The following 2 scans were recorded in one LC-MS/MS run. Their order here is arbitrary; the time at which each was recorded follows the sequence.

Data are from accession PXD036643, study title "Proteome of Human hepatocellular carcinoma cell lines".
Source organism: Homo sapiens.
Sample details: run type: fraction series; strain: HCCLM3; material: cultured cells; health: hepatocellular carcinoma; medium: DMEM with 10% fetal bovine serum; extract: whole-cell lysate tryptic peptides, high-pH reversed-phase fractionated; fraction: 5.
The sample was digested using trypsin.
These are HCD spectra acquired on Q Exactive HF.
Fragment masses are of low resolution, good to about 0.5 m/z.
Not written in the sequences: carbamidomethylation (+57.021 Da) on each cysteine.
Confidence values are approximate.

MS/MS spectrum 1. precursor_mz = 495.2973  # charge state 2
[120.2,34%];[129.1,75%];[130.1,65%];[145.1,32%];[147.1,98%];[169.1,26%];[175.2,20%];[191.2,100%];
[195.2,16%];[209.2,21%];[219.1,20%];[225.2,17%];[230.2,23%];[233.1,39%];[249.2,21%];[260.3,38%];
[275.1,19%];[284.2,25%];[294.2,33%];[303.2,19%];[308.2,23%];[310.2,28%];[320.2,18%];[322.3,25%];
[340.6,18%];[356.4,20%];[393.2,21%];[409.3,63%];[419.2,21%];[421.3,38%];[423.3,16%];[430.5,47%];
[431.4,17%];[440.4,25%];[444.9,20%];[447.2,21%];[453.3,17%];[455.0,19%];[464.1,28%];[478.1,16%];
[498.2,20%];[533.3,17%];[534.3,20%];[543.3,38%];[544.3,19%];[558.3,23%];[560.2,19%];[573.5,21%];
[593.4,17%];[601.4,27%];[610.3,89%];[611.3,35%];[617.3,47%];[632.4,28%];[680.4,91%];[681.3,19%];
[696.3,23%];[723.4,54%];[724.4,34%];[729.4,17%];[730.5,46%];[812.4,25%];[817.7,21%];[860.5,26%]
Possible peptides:
* TAHHLGLLK, almost certain, 99%
Annotation: 129.1 [y1-H2O] | 145.1 [a2] | 147.1 [y1] | 260.3 [y2] | 310.2 [b3] | 409.3 [y7^2] | 430.5 [y4] | 431.4 [y4 13C] | 444.9 [y8^2] | 447.2 [b4] | 543.3 [y5] | 617.3 [b6] | 680.4 [y6] | 681.3 [y6 13C] | 730.5 [b7] | 817.7 [y7]
tR = 21.0 min

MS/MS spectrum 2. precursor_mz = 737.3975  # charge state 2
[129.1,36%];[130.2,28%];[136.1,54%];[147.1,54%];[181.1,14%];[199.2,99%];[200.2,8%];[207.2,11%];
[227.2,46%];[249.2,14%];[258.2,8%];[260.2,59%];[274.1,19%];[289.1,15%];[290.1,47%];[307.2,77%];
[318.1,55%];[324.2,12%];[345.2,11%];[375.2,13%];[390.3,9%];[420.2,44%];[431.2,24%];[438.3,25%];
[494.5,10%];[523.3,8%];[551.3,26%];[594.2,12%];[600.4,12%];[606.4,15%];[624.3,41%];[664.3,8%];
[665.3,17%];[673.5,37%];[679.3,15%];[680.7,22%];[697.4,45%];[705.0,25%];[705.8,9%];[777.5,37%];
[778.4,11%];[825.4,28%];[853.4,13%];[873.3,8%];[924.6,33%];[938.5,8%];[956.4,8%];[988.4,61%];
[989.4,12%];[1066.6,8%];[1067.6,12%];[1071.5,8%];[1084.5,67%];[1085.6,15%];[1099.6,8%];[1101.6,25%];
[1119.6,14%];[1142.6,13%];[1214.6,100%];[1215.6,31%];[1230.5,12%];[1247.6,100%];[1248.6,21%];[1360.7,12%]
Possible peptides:
* LLYCARPPQDLK, almost certain, 99%
Annotation: 129.1 [y1-H2O] | 136.1 [imm(Y)] | 147.1 [y1] | 199.2 [a2] | 227.2 [b2] | 260.2 [y2] | 375.2 [y3] | 390.3 [b3] | 600.4 [y5] | 624.3 [y10^2] | 664.3 [b11^2] | 697.4 [y6] | 777.5 [b6] | 778.4 [b6 13C] | 853.4 [y7] | 924.6 [y8] | 1071.5 [a9] | 1084.5 [y9] | 1085.6 [y9 13C] | 1099.6 [b9] | 1214.6 [b10] | 1215.6 [b10 13C] | 1247.6 [y10] | 1248.6 [y10 13C] | 1360.7 [y11]
tR = 36.9 min